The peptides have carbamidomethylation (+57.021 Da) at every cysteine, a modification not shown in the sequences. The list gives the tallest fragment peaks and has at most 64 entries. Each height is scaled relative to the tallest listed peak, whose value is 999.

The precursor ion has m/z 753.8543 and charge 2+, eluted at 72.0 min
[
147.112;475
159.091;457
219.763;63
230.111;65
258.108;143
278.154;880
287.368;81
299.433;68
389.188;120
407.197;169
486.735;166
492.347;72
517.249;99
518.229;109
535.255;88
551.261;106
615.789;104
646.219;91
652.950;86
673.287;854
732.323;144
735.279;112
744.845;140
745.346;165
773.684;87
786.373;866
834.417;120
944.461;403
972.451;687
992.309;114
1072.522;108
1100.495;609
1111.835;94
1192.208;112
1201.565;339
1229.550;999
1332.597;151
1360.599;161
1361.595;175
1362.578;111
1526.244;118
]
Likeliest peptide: TREGNDLWQEMK - secure, 99%
Modifications: none | Molecular formula: C63H99N19O22S | Monoisotopic mass: 1505.6933 Da | Bonds covered: 6 of 11 | Species: Bdellovibrio bacteriovorus | Measured neutral mass: 1505.694 Da | Order not shown by the fragments: T1-D6
Peak annotations:
1229.55 → b10
278.15 → y2
786.37 → b7
673.29 → b6
972.45 → b8
1100.50 → b9
147.11 → y1
159.09 → imm W
944.46 → a8
1201.57 → a10
1361.60 → b11 13C
407.20 → y3
486.74 → b8^2
745.35 → precursor-NH3^2
1360.60 → b11
1332.60 → a11
258.11 → internal QE
744.85 → precursor-H2O^2
389.19 → y3-H2O
834.42 → y6
518.23 → y4-NH3
1072.52 → a9
517.25 → y4-H2O
535.26 → y4
230.11 → internal QE-CO

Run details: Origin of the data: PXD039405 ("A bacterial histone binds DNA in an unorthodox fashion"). Sample conditions: organism: Bdellovibrio bacteriovorus; material: cells; extract: whole cell extract; method: Q Exactive, HCD, 120 min gradient. The peptides come from proteins digested with trypsin. Peptide fragmentation: HCD.